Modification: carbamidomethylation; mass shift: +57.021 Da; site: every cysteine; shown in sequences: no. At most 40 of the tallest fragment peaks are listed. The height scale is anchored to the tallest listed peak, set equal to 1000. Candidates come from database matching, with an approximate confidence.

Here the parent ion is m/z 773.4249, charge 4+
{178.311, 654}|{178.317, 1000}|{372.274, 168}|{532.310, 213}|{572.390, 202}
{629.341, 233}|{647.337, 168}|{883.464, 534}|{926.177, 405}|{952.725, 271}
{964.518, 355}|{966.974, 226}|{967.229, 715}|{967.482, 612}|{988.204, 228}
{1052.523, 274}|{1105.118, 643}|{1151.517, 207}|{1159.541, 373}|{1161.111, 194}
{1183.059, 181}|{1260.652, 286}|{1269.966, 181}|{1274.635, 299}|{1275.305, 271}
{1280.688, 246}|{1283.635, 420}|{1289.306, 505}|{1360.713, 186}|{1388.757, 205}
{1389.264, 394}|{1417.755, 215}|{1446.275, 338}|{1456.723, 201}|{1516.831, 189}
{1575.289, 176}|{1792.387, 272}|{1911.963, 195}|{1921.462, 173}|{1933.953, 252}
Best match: IADSKDHVFPVNDGFQALQGIIHSILKK [low, 60%]
Observed mass: 3089.670 Da
Identified fragments:
- z3, 372.274
- c5, 532.310
- z5, 572.390
- c6, 647.337
- c8, 883.464
- z20^2+, 1105.118
- c23^2+, 1260.652
- z23^2+, 1280.688
- c25^2+, 1360.713

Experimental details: Sampled organism(s): Homo sapiens. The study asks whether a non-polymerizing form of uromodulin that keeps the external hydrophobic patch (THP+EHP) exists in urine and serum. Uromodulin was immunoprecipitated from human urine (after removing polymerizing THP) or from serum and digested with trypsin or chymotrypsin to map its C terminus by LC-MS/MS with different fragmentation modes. Sample details: method: Orbitrap Fusion Lumos, trypsin digest, EThcD. The sample was digested using trypsin. Fragmentation used: EThcD.